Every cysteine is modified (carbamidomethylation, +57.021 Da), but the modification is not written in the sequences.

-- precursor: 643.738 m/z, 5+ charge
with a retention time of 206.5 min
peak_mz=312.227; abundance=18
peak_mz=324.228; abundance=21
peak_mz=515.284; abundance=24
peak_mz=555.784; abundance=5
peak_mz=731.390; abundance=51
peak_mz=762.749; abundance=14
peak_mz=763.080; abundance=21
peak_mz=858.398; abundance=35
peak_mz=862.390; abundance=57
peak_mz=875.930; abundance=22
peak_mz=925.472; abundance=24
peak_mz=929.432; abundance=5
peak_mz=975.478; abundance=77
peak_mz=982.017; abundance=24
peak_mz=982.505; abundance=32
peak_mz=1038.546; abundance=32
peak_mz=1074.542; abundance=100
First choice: KGETVNNDAPILLVYEEAHKYVPTSDLAK [0.90]
Mods: none
Formula: C144H228N36O47
Monoisotopic mass: 3213.6558 Da
Intensity explained: 49%
Protein match: Helicase HerA central domain-containing protein (PP_4448, Q88EL4)
Position in protein: 428-456
Measured neutral mass: 3213.654 Da
Fragment annotation: 324.228 = int. PIL; 515.284 = b5; 731.390 = y7; 762.749 = y20+++; 763.080 = y20+++ iso1; 858.398 = b8; 875.930 = y15++; 925.472 = y16++; 929.432 = b9; 982.017 = y17++; 1038.546 = y18++

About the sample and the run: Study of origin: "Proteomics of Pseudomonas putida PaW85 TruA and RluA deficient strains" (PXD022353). This sample is of Pseudomonas putida KT2440 origin. Conditions of this sample: strain: PaW85 (KT2440 isogenic); material: whole cells; genotype: wild type; medium: M9 glucose + casamino acids; time: mid-log phase. enzyme=trypsin. For these measurements the instrument was LTQ Orbitrap XL.